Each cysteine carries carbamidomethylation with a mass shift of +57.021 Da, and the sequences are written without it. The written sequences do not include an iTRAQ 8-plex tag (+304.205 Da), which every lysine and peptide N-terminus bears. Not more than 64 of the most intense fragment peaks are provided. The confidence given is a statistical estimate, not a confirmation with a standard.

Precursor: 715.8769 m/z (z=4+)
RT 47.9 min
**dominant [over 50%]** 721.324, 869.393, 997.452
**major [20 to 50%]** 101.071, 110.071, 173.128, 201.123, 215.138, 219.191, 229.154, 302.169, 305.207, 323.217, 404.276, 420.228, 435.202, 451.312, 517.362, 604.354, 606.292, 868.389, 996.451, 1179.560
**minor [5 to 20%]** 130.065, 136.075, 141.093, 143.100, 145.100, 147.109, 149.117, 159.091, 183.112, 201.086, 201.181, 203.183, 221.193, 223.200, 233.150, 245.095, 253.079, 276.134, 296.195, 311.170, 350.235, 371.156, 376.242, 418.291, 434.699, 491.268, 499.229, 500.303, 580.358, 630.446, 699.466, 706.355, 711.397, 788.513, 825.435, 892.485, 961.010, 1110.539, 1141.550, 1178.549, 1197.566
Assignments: 451.312 [y1], 580.358 [y2], 711.397 [y3], 825.435 [y4], 491.268 [y6++], 1141.550 [y7], 404.276 [b1], 517.362 [b2], 630.446 [b3], 788.513 [b5], 699.466 [b4-H2O]
Interpretation: VIISAPSADAPM[+15.9949]FVCGVNMEK
Probability: 99%
Modified residues: oxidation on M12 | Precursor mass error: -0.3 ppm | Cleavages seen: 10 of 20 | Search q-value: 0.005 | Neutral mass: 2859.478 Da | Order not shown by the fragments: S4-A5, P6-V14, G16-V17

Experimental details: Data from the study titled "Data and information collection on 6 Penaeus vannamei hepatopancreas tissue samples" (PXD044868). Sample: Penaeus vannamei. Sample details: material: hepatopancreas; treatment: white spot syndrome virus infection; time: 12 h post infection. Proteolytic enzyme: trypsin. The instrument in this experiment was Q Exactive HF.